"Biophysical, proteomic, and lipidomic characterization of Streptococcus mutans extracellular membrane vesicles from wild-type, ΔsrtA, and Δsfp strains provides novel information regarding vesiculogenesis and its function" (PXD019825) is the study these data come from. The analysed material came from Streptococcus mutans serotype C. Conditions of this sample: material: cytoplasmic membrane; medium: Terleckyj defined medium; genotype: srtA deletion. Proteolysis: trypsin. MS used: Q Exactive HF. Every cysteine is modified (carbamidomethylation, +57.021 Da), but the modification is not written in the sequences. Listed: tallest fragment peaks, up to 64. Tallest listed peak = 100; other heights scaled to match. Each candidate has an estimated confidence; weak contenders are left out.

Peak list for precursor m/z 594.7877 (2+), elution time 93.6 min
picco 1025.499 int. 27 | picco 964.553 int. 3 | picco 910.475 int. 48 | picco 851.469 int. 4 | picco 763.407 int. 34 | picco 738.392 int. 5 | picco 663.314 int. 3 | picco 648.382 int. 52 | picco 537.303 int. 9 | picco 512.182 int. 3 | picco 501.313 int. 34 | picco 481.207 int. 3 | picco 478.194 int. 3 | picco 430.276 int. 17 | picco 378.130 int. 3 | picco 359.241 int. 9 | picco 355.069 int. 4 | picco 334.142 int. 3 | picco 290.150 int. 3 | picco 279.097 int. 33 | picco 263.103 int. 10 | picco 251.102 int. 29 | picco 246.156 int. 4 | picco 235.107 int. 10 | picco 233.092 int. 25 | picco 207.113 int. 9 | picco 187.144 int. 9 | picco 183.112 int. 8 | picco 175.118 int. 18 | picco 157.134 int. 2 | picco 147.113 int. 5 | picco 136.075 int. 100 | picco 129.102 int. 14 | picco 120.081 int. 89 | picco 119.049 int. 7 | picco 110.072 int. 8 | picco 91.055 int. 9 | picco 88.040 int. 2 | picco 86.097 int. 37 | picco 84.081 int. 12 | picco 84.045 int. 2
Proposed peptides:
- YDFDFAALAR 99%
Modifications: none; Elemental formula: C56H77N13O16; Calculated mass: 1187.5611 Da; Precursor error: -0.2 ppm; Explained intensity: 80%; Bonds covered: 9 of 9; Source protein: Probable bifunctional oligoribonuclease and PAP phosphatase NrnA (nrnA, Q8DTN6); Measured neutral mass: 1187.561 Da; Stretches of unproven order: none
Assignments:
86.097 → L/I immonium
88.040 → D immonium
120.081 → F immonium
136.075 → Y immonium
175.118 → y1
235.107 → int. DF-CO
246.156 → y2
251.102 → a2
263.103 → int. DF
279.097 → b2
290.150 → int. FAA
334.142 → int. DFA
359.241 → y3
378.130 → int. DFD
430.276 → y4
481.207 → int. FDFA
501.313 → y5
648.382 → y6
763.407 → y7
910.475 → y8
1025.499 → y9